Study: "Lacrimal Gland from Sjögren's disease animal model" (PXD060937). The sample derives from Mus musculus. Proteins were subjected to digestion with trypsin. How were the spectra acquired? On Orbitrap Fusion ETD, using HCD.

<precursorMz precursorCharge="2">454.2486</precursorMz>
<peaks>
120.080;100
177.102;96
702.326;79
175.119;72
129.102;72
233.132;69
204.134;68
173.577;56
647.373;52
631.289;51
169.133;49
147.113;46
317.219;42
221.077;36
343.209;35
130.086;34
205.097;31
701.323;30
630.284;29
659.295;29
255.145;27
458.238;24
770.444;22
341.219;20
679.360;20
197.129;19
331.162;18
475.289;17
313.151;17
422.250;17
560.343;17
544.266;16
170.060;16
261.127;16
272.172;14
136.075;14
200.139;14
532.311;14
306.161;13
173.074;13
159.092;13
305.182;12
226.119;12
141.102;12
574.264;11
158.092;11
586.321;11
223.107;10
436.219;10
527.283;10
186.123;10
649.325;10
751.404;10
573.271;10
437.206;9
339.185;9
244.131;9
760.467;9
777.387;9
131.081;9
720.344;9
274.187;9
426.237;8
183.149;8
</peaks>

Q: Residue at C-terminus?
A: That is lysine (K).

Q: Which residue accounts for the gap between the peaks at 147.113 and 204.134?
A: Between the peaks lies a gap of 57.021, matching glycine (G), for which the residue mass is 57.021.

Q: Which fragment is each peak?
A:
129.102	y(1)-H2O
130.086	y(1)-NH3
147.113	y(1)
186.123	y(2)-H2O
197.129	b(2)-CH4SO
204.134	y(2)
226.119	internal GSV-H2O
233.132	a(2)
244.131	internal GSV
261.127	b(2)
317.219	y(3)
331.162	internal SGSV
422.250	parent-CH4SO^2+
527.283	b(6)-CH4SO
560.343	y(6)
573.271	b(6)-H2O
647.373	y(7)
760.467	y(8)

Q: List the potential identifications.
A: M[Oxidation]LSGSVIGK
Est. probability: 99%
Alternatives: none in contention

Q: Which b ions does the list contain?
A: b2.

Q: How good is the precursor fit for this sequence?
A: The error is -2.0 ppm, given a calculated m/z of 454.2495.

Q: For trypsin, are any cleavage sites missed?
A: None present.

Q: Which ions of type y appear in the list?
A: y1, y2, y3, y6, y7 and y8.